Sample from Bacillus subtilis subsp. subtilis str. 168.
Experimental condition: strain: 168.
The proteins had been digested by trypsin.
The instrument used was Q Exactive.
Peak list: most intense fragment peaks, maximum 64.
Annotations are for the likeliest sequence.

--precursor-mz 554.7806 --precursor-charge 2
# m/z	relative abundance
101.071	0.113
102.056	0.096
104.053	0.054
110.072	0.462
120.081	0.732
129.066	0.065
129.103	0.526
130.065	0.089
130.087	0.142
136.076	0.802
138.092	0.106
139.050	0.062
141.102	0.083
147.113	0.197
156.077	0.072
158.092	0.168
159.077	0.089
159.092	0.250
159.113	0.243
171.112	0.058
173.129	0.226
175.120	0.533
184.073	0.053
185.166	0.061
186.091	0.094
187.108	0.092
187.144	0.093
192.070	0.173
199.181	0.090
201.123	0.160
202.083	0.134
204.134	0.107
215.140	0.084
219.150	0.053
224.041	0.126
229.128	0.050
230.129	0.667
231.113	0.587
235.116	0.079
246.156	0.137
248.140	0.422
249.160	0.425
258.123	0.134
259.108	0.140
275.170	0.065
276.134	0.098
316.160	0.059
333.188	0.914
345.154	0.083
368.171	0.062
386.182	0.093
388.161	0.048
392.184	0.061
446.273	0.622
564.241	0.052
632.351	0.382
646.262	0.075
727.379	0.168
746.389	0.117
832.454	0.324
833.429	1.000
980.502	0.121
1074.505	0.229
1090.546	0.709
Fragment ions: 175.120 [y1] | 246.156 [y2] | 333.188 [y3] | 446.273 [y4] | 632.351 [y5] | 746.389 [y6] | 833.429 [y7] | 980.502 [y8] | 276.134 [b2] | 158.092 [y1-NH3] | 229.128 [y2-NH3] | 316.160 [y3-NH3] | 258.123 [b2-H2O] | 259.108 [b2-NH3] | 345.154 [b3-H2O] | 646.262 [b5-NH3] | 101.071 [a1] | 248.140 [a2] | 159.077 [internal SA] | 173.129 [internal LS-CO] | 184.073 [internal SN-H2O] | 201.123 [internal LS] | 202.083 [internal SN] | 388.161 [internal SNW] | 120.081 [imm F] | 159.092 [imm W]
Match: QFSNWLSAR
ID confidence: firm
Modifications: none
Calculated monoisotopic mass: 1107.5461 Da
Mass error: +0.5 ppm
Explained intensity: 48%
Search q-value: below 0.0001
Source protein: Uncharacterized protein YqxK (yqxK, P38423)
Position in protein: 116-124
Neutral mass: 1107.547 Da